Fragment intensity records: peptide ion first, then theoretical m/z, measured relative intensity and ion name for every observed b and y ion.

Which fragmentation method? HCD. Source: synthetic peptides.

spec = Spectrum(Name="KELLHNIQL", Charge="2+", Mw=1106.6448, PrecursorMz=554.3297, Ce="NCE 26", mz=[488.782, 848.499, 260.160, 424.753, 624.346, 621.372, 735.415, 368.211, 979.557, 484.313, 371.229, 737.430, 850.515, 976.557, 258.145, 132.102, 373.245, 487.287], ab=[100, 57, 31, 19, 18, 16, 13, 13, 10, 9, 7, 7, 6, 4, 4, 4, 3, 3], assignment=["b(8)^2+", "b(7)", "y(2)", "b(7)^2+", "y(5)", "b(5)", "b(6)", "b(6)^2+", "y(8)", "b(4)", "b(3)", "y(6)", "y(7)", "b(8)", "b(2)", "y(1)", "y(3)", "y(4)"])

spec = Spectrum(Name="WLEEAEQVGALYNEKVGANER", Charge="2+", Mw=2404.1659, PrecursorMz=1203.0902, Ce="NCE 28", mz=[1420.718, 546.263, 1179.575, 1519.786, 1292.659, 1053.509, 985.463, 645.331, 773.426, 1016.512, 886.394, 924.466, 1647.845, 988.987, 758.336, 300.171, 1363.696, 429.213, 175.119, 629.293, 1776.887, 1113.521, 888.947, 1859.917, 1226.605, 1110.051, 418.204, 558.256, 902.469, 1847.925, 1042.484, 710.863, 304.162, 489.242, 1976.967], ab=[100, 46, 35, 29, 26, 26, 23, 22, 21, 20, 18, 16, 16, 15, 15, 13, 13, 11, 10, 10, 10, 10, 9, 9, 9, 8, 8, 8, 7, 7, 6, 4, 4, 4, 3], assignment=["y(13)", "y(5)", "y(10)", "y(14)", "y(11)", "y(19)^2+", "b(8)", "y(6)", "y(7)", "y(9)", "b(7)", "y(17)^2+", "y(15)", "y(18)^2+", "b(6)", "b(2)", "y(12)", "b(3)", "y(1)", "b(5)", "y(16)", "b(10)", "y(16)^2+", "b(16)", "b(11)", "y(20)^2+", "y(3)", "b(4)", "y(8)", "y(17)", "b(9)", "y(13)^2+", "y(2)", "y(4)", "y(18)"])

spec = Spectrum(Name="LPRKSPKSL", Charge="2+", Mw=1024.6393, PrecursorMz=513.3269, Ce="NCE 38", mz=[404.264, 582.372, 807.520, 456.785, 447.780, 219.134, 912.562, 495.340, 132.102, 340.216, 367.245, 291.690, 444.282, 679.425, 347.229, 894.552, 815.510, 211.144, 531.314, 659.409], ab=[100, 38, 35, 32, 31, 27, 15, 15, 12, 11, 8, 5, 5, 4, 4, 3, 2, 2, 2, 2], assignment=["b(7)^2+", "b(5)", "b(7)", "y(8)^2+", "b(8)^2+", "y(2)", "y(8)", "b(4)", "y(1)", "b(6)^2+", "b(3)", "b(5)^2+", "y(4)", "b(6)", "y(3)", "b(8)", "y(7)", "b(2)", "y(5)", "y(6)"])

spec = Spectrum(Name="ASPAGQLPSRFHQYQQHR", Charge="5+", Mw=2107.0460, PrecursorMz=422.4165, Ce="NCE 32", mz=[742.369, 495.248, 175.119, 731.358, 159.076, 568.295, 618.315, 798.911, 312.178, 625.325, 625.330, 693.842, 859.417, 462.897, 532.943, 512.246, 430.212, 156.593], ab=[100, 62, 57, 46, 38, 36, 22, 21, 19, 18, 18, 12, 11, 9, 3, 3, 3, 2], assignment=["y(11)^2+", "y(11)^3+", "y(1)", "y(5)", "b(2)", "y(4)", "y(15)^3+", "y(12)^2+", "y(2)", "b(12)^2+", "b(7)", "y(10)^2+", "y(6)", "y(10)^3+", "y(12)^3+", "b(6)", "y(6)^2+", "y(2)^2+"])

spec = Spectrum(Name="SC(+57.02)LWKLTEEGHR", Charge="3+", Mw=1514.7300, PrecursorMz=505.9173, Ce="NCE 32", mz=[841.416, 248.070, 728.332, 485.259, 578.299, 498.242, 634.841, 369.199, 627.284, 969.511, 175.119, 361.154, 714.856, 547.233, 364.670, 788.412, 312.178, 185.103, 156.593, 889.460, 1155.591, 421.212, 314.146, 675.328, 249.625, 1018.503, 338.168, 445.234], ab=[100, 89, 83, 71, 60, 55, 53, 50, 50, 38, 26, 21, 12, 9, 7, 7, 7, 4, 3, 3, 3, 3, 2, 2, 2, 1, 1, 1], assignment=["y(7)", "b(2)", "y(6)", "y(8)^2+", "y(9)^2+", "y(4)", "y(10)^2+", "y(3)", "y(5)", "y(8)", "y(1)", "b(3)", "y(11)^2+", "b(4)", "y(6)^2+", "b(6)", "y(2)", "y(3)^2+", "y(2)^2+", "b(7)", "y(9)", "y(7)^2+", "y(5)^2+", "b(5)", "y(4)^2+", "b(8)", "b(5)^2+", "b(7)^2+"])

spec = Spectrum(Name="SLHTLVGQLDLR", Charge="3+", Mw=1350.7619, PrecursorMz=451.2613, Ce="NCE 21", mz=[516.314, 403.230, 288.203, 552.314, 651.382, 701.394, 836.462, 418.735, 258.661, 708.404, 351.201, 644.373, 326.195, 439.230, 322.690, 475.277, 175.119, 354.706, 400.735, 338.182, 276.661, 576.330, 532.790, 800.462, 201.123, 632.872, 202.119, 913.547], ab=[100, 81, 50, 43, 42, 41, 25, 19, 18, 16, 14, 14, 10, 9, 9, 6, 5, 4, 4, 4, 3, 2, 2, 1, 1, 1, 1, 1], assignment=["y(4)", "y(3)", "y(2)", "b(5)", "b(6)", "y(6)", "b(8)", "b(8)^2+", "y(4)^2+", "b(7)", "y(6)^2+", "y(5)", "b(6)^2+", "b(4)", "y(5)^2+", "b(9)^2+", "y(1)", "b(7)^2+", "y(7)^2+", "b(3)", "b(5)^2+", "y(10)^2+", "b(10)^2+", "y(7)", "b(2)", "y(11)^2+", "y(3)^2+", "y(8)"])

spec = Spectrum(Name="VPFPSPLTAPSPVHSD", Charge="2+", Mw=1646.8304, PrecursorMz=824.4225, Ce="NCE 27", mz=[1304.648, 714.388, 652.828, 358.136, 774.888, 726.362, 344.197, 1290.709, 197.128, 738.342, 757.904, 1120.563, 554.257, 910.503, 809.379, 1451.717, 1094.588, 560.785, 528.282, 1207.595, 839.466, 441.250, 641.289, 1023.511, 604.301, 1191.641, 457.204, 221.077, 625.334, 1007.556], ab=[100, 97, 97, 86, 79, 73, 61, 59, 59, 53, 48, 40, 30, 26, 26, 26, 25, 24, 22, 15, 8, 8, 4, 4, 4, 4, 2, 1, 1, 1], assignment=["y(13)", "b(14)^2+", "y(13)^2+", "y(3)", "y(15)^2+", "y(14)^2+", "b(3)", "b(13)", "b(2)", "y(7)", "b(15)^2+", "y(11)", "y(5)", "b(9)", "y(8)", "y(14)", "b(11)", "y(11)^2+", "b(5)", "y(12)", "b(8)", "b(4)", "y(6)", "y(10)", "y(12)^2+", "b(12)", "y(4)", "y(2)", "b(6)", "b(10)"])

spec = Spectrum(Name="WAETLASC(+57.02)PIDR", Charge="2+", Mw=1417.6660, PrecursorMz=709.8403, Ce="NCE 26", mz=[818.383, 747.345, 1032.514, 1161.557, 931.467, 258.124, 500.283, 660.313, 387.166, 1232.594, 601.298, 488.214, 175.119, 672.335, 581.282, 290.146, 466.237], ab=[100, 57, 42, 39, 37, 35, 22, 22, 19, 16, 12, 10, 9, 5, 2, 2, 1], assignment=["y(7)", "y(6)", "y(9)", "y(10)", "y(8)", "b(2)", "y(4)", "y(5)", "b(3)", "y(11)", "b(5)", "b(4)", "y(1)", "b(6)", "y(10)^2+", "y(2)", "y(8)^2+"])

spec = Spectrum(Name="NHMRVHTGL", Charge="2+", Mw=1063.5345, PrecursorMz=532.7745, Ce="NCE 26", mz=[438.716, 813.440, 475.753, 252.109, 775.378, 467.227, 388.193, 290.171], ab=[100, 85, 83, 71, 62, 57, 55, 40], assignment=["b(7)^2+", "y(7)", "y(8)^2+", "b(2)", "b(6)", "b(8)^2+", "b(6)^2+", "y(3)"])

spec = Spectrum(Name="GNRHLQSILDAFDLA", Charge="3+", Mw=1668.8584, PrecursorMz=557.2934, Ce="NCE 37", mz=[567.804, 397.207, 603.323, 453.749, 510.291, 706.374, 578.316, 203.139, 353.691, 906.490, 1134.601, 793.406, 465.232, 465.234, 1019.574, 328.173, 734.371, 1205.639, 1205.641, 676.857, 289.662, 318.166], ab=[100, 53, 39, 36, 23, 21, 18, 17, 16, 14, 10, 9, 8, 8, 7, 7, 4, 4, 4, 2, 1, 1], assignment=["b(10)^2+", "b(7)^2+", "b(11)^2+", "b(8)^2+", "b(9)^2+", "b(6)", "b(5)", "y(2)", "b(6)^2+", "b(8)", "b(10)", "b(7)", "b(4)", "y(4)", "b(9)", "b(3)", "b(13)^2+", "b(11)", "y(11)", "b(12)^2+", "b(5)^2+", "y(3)"])

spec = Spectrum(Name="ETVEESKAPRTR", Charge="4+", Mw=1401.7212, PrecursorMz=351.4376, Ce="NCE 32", mz=[537.289, 408.246, 472.767, 300.682, 175.119, 364.730, 272.500, 265.164, 276.167, 600.358, 231.098, 358.528], ab=[100, 82, 65, 52, 27, 25, 14, 14, 8, 7, 6, 5], assignment=["y(9)^2+", "y(7)^2+", "y(8)^2+", "y(5)^2+", "y(1)", "y(6)^2+", "y(7)^3+", "y(4)^2+", "y(2)", "y(5)", "b(2)", "y(9)^3+"])